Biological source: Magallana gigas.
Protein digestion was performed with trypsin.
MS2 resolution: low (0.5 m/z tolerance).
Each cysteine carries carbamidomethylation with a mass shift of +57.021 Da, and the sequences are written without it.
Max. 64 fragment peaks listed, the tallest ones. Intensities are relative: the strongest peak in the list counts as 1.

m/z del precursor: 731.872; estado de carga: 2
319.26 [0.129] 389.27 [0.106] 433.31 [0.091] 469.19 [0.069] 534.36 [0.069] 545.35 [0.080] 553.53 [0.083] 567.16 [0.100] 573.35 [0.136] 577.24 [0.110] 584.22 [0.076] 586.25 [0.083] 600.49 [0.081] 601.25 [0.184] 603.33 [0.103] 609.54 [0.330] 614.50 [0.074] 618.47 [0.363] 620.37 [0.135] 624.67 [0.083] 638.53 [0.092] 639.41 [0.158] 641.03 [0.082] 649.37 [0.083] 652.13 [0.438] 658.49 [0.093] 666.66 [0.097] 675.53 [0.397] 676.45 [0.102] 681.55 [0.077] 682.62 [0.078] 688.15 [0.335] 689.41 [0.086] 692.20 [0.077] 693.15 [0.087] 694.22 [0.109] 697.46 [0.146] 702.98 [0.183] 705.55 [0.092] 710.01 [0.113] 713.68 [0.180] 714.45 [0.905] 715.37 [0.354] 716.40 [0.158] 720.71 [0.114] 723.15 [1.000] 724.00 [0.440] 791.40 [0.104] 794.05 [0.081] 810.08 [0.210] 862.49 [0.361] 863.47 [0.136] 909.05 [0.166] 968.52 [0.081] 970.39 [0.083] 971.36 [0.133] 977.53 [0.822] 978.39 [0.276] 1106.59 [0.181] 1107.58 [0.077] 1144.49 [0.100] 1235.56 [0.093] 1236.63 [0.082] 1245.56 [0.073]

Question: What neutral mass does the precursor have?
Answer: The expression (m/z − 1.00728) × 2 evaluates to 1461.729 Da.

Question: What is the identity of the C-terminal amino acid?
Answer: Lysine, written K.

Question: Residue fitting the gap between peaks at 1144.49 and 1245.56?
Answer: The two peaks differ by 101.07; this matches threonine (T), residue mass 101.05.

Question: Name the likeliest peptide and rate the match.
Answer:
1. LNEEDKNSTLTAK, almost certain, 99%

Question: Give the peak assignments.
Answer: 319.26 (y3), 469.19 (b4-17), 584.22 (b5-17), 601.25 (b5), 603.33 (y6-17), 618.47 (y11^2), 620.37 (y6), 675.53 (y12^2), 723.15 (precursor-18^2), 862.49 (y8), 863.47 (y8+i), 977.53 (y9), 978.39 (y9+i), 1106.59 (y10), 1107.58 (y10+i), 1144.49 (b10), 1235.56 (y11), 1236.63 (y11+i), 1245.56 (b11)

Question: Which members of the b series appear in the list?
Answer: b5, b10 and b11.

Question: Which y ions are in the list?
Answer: y3, y6, y8, y9, y10, y11 and y12.

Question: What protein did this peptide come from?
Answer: ABC-type glutathione-S-conjugate transporter (A0A8W8KKZ6), residues 258 to 270 (shared; other genes: 1).

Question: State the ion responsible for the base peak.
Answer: The ion observed at m/z 723.15 is precursor-18^2. It represents the whole peptide after loss of water.